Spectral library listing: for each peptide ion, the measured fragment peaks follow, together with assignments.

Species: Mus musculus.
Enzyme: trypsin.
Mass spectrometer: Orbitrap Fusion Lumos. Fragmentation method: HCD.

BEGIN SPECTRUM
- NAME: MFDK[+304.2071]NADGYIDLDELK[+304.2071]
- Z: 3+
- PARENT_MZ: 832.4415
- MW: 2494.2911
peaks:
104.053=125 = imm. M
120.081=136 = imm. F
136.076=345 = imm. Y
158.964=203
178.262=393
186.087=107 = internal NA
193.097=101
201.123=83 = internal ID-CO
206.099=58
222.095=80
229.119=122 = internal ID
230.170=182
245.077=86 = internal DE
249.160=46
251.121=235 = a2+
305.214=264 = intact tag
334.176=55 = internal GYI
336.119=98 = internal DGY
344.146=50 = internal DLD
359.135=44
369.164=58
388.288=328
394.144=50 = b3+
441.248=54
451.320=999 = y1+
459.753=46
462.235=53 = b5-NH3++
472.744=49
483.752=50
506.266=92 = b6++
526.258=53
529.769=85
547.351=103 = internal K[+304.2071]N
548.335=146 = internal DK[+304.2071]
564.405=468 = y2+
608.303=52
622.337=93
662.379=68 = internal DK[+304.2071]N
675.437=96 = y3-H2O+
693.448=330 = y3+
695.405=175 = internal FDK[+304.2071]
733.421=144 = internal DK[+304.2071]NA
735.422=61
790.450=47
808.475=483 = y4+
826.441=114 = b4+
848.445=150
880.484=44
895.459=50
905.465=75
921.560=243 = y5+
940.489=153 = b5+
995.510=43
1011.526=76 = b6+
1018.573=55 = y6-H2O+
1036.583=339 = y6+
1068.533=44
1069.535=45
1126.558=86 = b7+
1149.672=130 = y7+
1168.593=77
1183.572=78 = b8+
1318.635=53 = a9+
1346.641=49 = b9+
END SPECTRUM
Probability: 99%

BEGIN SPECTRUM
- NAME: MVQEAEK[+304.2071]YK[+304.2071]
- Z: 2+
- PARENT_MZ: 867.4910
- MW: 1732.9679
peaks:
101.071=59 = imm. Q
103.524=33
106.737=46
109.688=36
175.156=63
178.257=999
178.267=259
185.077=49
203.121=255 = a2+
210.025=105
230.171=359
239.199=56
258.109=87
305.215=241 = intact tag
359.174=192 = b3+
363.590=58
388.288=263
422.143=69
451.319=387 = y1+
586.530=73
588.363=79 = y4++
614.384=276 = y2+
623.885=114 = y5++
688.415=75
743.429=85 = y7-H2O++
743.927=106 = y7-NH3++
752.437=152 = y7++
787.286=70
789.296=66
863.893=82
890.564=102
1019.587=74
1120.598=299 = b7+
1175.719=91 = y4+
1246.760=101 = y5+
1283.663=190 = b8+
1315.095=78
1326.117=74
1329.724=84
1346.737=82
1375.794=91 = y6+
1504.814=138
1543.123=65
1543.374=71
1573.836=134
1576.855=406
1577.850=460
1579.850=176
END SPECTRUM
Probability: 99%

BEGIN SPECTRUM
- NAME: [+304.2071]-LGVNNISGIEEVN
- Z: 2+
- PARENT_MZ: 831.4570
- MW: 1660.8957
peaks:
110.071=84
143.118=123
149.112=64
149.118=61
149.125=101
149.132=166
149.139=154
149.145=450
149.153=356
149.160=211
149.167=140
149.174=108
149.180=57
149.187=50
149.200=49
175.119=69
178.053=90
178.262=471
201.124=71
210.025=115
230.150=55
230.170=59
231.098=48
232.129=85 = y2+
241.082=101
242.314=50
243.135=59
258.146=57 = internal ISG
259.093=221
297.264=52
305.215=56 = intact tag
312.156=50
324.156=47
364.213=50
379.230=62
387.189=60 = internal SGIE
390.304=64 = a1+
401.741=348
418.299=199 = b1+
435.770=93
444.286=84
451.321=86
458.282=260
475.321=179 = b2+
479.289=57
492.796=60
493.286=114
501.802=54
512.794=73
516.042=49
521.306=53
546.393=56 = a3+
570.624=49
574.389=306 = b3+
688.431=306 = b4+
802.475=999 = b5+
887.567=123 = a6+
915.560=415 = b6+
984.587=57 = b7-H2O+
1002.589=179 = b7+
1041.599=106 = b8-H2O+
1059.614=523 = b8+
1223.214=59
1563.063=56
END SPECTRUM
Probability: 99%

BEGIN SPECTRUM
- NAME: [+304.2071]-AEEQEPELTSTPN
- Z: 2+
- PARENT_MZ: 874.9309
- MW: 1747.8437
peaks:
102.055=30 = imm. E
149.102=23
149.110=23
149.120=36
149.128=61
149.137=101
149.148=213
149.158=120
149.167=86
149.176=42
149.185=24
149.194=23
149.202=25
149.220=27
149.255=20
149.325=23
150.627=28
171.076=42
178.053=42
178.259=186
199.108=94 = internal TP
210.026=39
213.087=119 = y2-NH3+
215.139=34 = internal LT
227.103=290 = internal EP
230.113=999 = y2+
230.171=52
258.109=33 = internal EQ
266.150=32
272.587=22
305.214=39 = intact tag
313.149=36 = y3-H2O+
323.225=41
331.162=46 = y3+
338.134=35
340.187=106 = internal PEL
343.377=23
348.259=29 = a1+
373.011=24
376.251=155 = b1+
382.173=46
441.235=40 = internal PELT
446.223=31
446.724=33
505.296=125 = b2+
558.259=26
606.336=30 = a3+
634.338=170 = b3+
652.604=25
668.246=45
734.405=51 = a4+
762.397=261 = b4+
783.253=35
844.682=28
863.441=94 = a5+
891.438=734 = b5+
958.862=25
981.489=25
1089.532=37
1090.544=42
1100.530=30
1117.532=141 = b7+
1118.535=183 = b7+ isotope
1231.617=50
END SPECTRUM
Probability: 99%